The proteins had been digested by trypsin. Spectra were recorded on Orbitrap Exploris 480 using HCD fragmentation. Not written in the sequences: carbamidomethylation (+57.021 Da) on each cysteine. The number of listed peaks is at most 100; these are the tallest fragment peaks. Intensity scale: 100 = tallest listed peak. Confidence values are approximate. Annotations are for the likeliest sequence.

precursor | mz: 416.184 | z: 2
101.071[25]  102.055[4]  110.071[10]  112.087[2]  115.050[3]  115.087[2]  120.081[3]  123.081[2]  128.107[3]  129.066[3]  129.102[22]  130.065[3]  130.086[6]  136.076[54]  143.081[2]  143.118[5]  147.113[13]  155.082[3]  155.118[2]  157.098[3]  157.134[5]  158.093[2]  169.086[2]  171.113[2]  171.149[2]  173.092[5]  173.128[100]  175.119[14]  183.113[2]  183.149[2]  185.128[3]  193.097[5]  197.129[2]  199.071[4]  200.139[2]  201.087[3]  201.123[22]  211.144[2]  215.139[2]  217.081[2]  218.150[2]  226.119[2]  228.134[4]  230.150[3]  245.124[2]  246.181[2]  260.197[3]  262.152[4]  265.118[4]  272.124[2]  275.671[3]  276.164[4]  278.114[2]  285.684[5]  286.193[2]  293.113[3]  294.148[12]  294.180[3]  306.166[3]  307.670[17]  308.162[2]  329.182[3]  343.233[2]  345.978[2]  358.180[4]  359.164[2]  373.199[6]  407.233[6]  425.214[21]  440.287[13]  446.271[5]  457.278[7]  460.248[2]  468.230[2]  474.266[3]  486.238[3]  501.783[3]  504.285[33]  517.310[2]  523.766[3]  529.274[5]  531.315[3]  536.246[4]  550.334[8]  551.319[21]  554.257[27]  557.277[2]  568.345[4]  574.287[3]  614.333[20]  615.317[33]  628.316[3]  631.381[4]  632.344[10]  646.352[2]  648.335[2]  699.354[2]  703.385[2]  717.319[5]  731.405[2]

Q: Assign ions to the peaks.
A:
ion	m/z
y(1)	175.119
y(2)	262.152
y(3)	425.214
y(4)	554.257
y(5)	717.319
y(5) 2+	359.164
b(2)	115.050
b(3)	278.114
y(1)-NH3	158.093
y(2)-NH3	245.124
y(4)-H2O	536.246
immonium E	102.055
immonium R-NH3	112.087
immonium Y	136.076

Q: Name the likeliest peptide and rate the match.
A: GGYEYSR
Certainty: 0.95
Probable co-eluting peptide: TVQPLM[+15.9949]K (2+), giving y(1) 147.113, b(2) 201.123, y(2) 294.148, b(3) 329.182, y(3) 407.233, y(4) 504.285, y(5) 632.344